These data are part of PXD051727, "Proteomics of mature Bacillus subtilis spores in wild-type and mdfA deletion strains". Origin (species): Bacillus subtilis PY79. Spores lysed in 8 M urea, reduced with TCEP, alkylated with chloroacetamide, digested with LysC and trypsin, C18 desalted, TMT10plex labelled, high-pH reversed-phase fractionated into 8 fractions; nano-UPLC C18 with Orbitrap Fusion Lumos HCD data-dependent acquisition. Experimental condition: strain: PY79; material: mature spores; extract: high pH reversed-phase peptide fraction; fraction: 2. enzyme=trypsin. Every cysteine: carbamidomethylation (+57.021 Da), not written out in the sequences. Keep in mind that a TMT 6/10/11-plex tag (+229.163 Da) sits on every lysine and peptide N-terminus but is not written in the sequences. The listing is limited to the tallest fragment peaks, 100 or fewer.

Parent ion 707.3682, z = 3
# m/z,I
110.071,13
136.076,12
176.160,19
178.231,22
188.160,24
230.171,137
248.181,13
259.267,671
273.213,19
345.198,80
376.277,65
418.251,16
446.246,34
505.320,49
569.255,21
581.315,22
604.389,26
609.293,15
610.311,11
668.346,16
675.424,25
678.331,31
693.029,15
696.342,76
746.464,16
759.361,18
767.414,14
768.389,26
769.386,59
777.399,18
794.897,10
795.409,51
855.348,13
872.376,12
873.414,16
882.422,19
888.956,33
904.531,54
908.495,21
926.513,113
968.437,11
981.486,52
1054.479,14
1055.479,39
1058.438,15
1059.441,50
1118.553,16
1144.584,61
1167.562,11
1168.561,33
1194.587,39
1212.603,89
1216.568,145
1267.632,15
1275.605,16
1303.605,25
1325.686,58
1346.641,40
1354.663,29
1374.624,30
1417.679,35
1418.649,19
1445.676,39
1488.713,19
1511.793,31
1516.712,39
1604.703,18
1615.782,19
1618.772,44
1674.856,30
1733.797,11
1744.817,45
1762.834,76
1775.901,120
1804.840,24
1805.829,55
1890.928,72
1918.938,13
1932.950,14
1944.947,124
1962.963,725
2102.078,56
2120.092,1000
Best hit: DTYSVIGGGDSAAAVEK with a sodium ion in place of a proton (+21.982 Da); the site is not settled
Confidence: 90%
Protein match: Phosphoglycerate kinase (pgk, P40924)
Position in protein: 343-359
Protein's organism: Bacillus subtilis
Measured neutral mass: 2119.083 Da
Fragment ions:
376.28	y1
505.32	y2
604.39	y3
675.42	y4
746.46	y5
904.53	y7
1212.60	y11
1325.69	y12
1511.79	y14
1674.86	y15
1775.90	y16
345.20	b1
446.25	b2
696.34	b4
795.41	b5
908.50	b6
1216.57	b10
1303.61	b11
1445.68	b13
1516.71	b14
1615.78	b15
1744.82	b16
1194.59	y11-18
678.33	b4-18
777.40	b5-18
418.25	a2
581.32	a3
668.35	a4
767.41	a5
1275.61	a11
1417.68	a13
1488.71	a14
2120.09	precursor
136.08	immonium Y
230.17	intact tag